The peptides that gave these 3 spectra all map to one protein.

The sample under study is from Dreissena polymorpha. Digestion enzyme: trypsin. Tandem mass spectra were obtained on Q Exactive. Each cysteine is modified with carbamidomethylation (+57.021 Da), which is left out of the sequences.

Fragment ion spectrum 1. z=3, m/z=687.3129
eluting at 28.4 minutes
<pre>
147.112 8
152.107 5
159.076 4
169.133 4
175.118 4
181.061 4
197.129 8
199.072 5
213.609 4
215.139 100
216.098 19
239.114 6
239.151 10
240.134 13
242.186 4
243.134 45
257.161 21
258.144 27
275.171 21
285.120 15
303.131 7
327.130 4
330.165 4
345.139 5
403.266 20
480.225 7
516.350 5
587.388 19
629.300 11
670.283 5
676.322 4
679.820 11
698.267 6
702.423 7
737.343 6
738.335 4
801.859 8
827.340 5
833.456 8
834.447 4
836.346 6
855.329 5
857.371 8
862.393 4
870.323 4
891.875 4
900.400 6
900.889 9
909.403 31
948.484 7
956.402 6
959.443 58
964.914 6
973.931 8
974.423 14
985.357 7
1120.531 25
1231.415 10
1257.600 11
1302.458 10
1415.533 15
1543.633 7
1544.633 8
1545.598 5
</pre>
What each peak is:
  215.139 a2
  243.134 b2
  909.403 y16++
  258.144 y2-NH3
  1120.531 y10
  257.161 y2-H2O
  275.171 y2
  403.266 y3
  587.388 y5
  679.820 y12++
  629.300 y11++
  1257.600 y11
  900.889 y16-NH3++
  973.931 y17++
  833.456 y7
  857.371 y15-NH3++
  801.859 y14++
  147.112 y1
  702.423 y6
  948.484 y8
  737.343 y13++
  964.914 y17-H2O++
  239.114 internal-TH
  900.400 y16-H2O++
  516.350 y4
  345.139 internal-ESQ
  242.186 internal-LK
  330.165 b3
  327.130 internal-ESQ-H2O
Match: LESQEDTHGDDMDALKQK (confidence 0.99)
Probably co-isolated: SAGSIPGESSTPER, charge 2, m/z 687.83; its peaks: b2 159.076, y1 175.118, b3 216.098, b4 303.131, y8 862.393, y9 959.443

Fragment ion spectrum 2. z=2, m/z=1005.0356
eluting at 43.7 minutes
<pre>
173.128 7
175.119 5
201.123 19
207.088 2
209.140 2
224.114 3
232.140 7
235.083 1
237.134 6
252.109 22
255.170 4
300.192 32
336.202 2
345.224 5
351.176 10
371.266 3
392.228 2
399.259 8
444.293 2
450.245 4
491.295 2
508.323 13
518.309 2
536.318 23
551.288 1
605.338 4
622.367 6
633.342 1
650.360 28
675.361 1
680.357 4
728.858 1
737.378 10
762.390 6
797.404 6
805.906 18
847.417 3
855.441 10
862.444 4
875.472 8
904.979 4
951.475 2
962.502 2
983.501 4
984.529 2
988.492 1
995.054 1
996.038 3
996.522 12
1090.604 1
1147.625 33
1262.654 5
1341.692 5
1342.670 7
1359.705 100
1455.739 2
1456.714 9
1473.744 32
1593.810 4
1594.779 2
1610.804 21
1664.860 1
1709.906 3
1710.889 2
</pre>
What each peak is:
  1359.705 y13
  1147.625 y11
  300.192 b3
  1473.744 y14
  650.360 b6
  536.318 b5
  252.109 internal-HN
  1610.804 y15
  201.123 b2
  805.906 y15++
  508.323 a5
  996.522 parent-NH3++
  855.441 y16++
  351.176 internal-VHN
  737.378 y14++
  1456.714 y14-NH3
  875.472 y8
  399.259 b4
  173.128 a2
  1342.670 y13-NH3
  232.140 y2
  762.390 y7
  237.134 internal-VH
  622.367 a6
  345.224 y3
  175.119 y1
  1341.692 y13-H2O
  1262.654 y12
  904.979 y17++
  862.444 b8
  680.357 y13++
  450.245 internal-VVHN
  224.114 internal-HN-CO
  371.266 a4
  444.293 y4
  518.309 b5-H2O
  336.202 internal-VVH
  1455.739 y14-H2O
  209.140 internal-VH-CO
  1090.604 y10
  675.361 y6
  988.492 b10-H2O
  728.858 y14-NH3++
Match: SIVVHNPDGSKLSCAVIGR (confidence 0.99)

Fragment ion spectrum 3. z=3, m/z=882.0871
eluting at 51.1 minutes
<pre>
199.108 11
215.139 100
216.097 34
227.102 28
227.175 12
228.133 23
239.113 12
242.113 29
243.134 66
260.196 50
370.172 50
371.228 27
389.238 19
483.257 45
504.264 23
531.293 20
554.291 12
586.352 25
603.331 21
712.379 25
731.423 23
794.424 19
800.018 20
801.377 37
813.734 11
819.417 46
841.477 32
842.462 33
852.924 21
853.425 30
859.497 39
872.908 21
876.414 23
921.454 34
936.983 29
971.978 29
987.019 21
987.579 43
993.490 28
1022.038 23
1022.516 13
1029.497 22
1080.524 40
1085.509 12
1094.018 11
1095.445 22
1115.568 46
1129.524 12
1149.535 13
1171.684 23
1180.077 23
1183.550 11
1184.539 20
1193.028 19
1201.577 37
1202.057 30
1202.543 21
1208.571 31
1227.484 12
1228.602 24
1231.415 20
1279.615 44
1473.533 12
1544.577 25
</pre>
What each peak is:
  215.139 a2
  243.134 b2
  260.196 y2
  987.579 y8
  859.497 y7
  801.377 y21+++
  216.097 internal-SQ
  921.454 y16++
  842.462 y7-NH3
  841.477 y7-H2O
  853.425 y15++ isotope
  971.978 y17++
  371.228 y3-H2O
  1544.577 b14
  586.352 y10++
  504.264 y4
  1171.684 y10
  731.423 y6
  876.414 parent-NH3+++
  1029.497 y18++
  852.924 y15++
  603.331 y5
  389.238 y3
  1193.028 b21++
  1149.535 y20-NH3++
  239.113 internal-TH
  1227.484 b11
  1085.509 y19-NH3++
  1473.533 b13
  1094.018 y19++
Match: LESQEDTHGDDMDALKQKVDELK (confidence 0.99)

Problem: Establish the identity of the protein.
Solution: Superoxide dismutase copper/zinc binding domain-containing protein (DPMN_117744, A0A9D4JL19).

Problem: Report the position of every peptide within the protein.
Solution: LESQEDTHGDDMDALKQK (38-55), LESQEDTHGDDMDALKQKVDELK (38-60), SIVVHNPDGSKLSCAVIGR (223-241).

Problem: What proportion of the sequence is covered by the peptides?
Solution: 42 out of 268 residues (16%).